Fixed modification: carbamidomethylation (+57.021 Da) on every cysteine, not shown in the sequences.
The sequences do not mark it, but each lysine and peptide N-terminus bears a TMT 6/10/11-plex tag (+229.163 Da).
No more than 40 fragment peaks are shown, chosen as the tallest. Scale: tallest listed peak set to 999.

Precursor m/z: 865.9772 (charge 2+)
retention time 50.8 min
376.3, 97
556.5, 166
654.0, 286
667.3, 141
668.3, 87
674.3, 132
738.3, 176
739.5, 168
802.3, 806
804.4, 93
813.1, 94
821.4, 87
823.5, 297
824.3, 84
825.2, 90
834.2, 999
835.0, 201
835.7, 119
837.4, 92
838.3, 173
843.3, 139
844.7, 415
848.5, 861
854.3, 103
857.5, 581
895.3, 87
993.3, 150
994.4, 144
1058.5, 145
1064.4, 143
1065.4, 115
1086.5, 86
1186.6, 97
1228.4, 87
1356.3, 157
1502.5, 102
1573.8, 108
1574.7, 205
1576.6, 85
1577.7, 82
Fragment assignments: [(376.3, "y1+ +K"), (667.3, "y3+ +YQ"), (738.3, "y4+ +A"), (837.4, "y5+ +V"), (674.3, "b4+"), (993.3, "b7+ +GYV"), (1064.4, "b8+ +A"), (1065.4, "b8+ M+1")]
Suggested sequence: TSQQGYVAYQK (strong)
Mods: only the fixed ones
Elemental formula: C72[13C]8H125N17[15N]2O23
Theoretical neutral mass: 1729.9405 Da
Precursor mass error: -0.4 ppm
Bond coverage: 5 of 10
Species: Mus musculus
Observed mass: 1729.940 Da

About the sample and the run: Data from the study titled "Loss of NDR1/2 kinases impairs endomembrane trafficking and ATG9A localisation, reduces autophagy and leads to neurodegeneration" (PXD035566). The specimen is from Mus musculus. Hippocampus lysis, trypsin digestion, TMT 10-plex labelling, pooling, C18 cleanup, sequential TiO2/Fe-NTA phosphoenrichment (flow-through for total proteome), high-pH reversed-phase fractionation; DDA on Orbitrap Eclipse with HCD MS2 or SPS MS3. Sample conditions: strain: C57BL/6J background; material: hippocampus; time: postnatal day 20; extract: total proteome (phospho-enrichment flow-through), high-pH reversed-phase fraction; tmt mix: 5 control and 5 Ndr1/2 double knockout hippocampi; fraction: high-pH fraction 4. Proteolytic enzyme: trypsin. Measured on Orbitrap Eclipse (CID). Fragment m/z values are accurate only to about 0.5.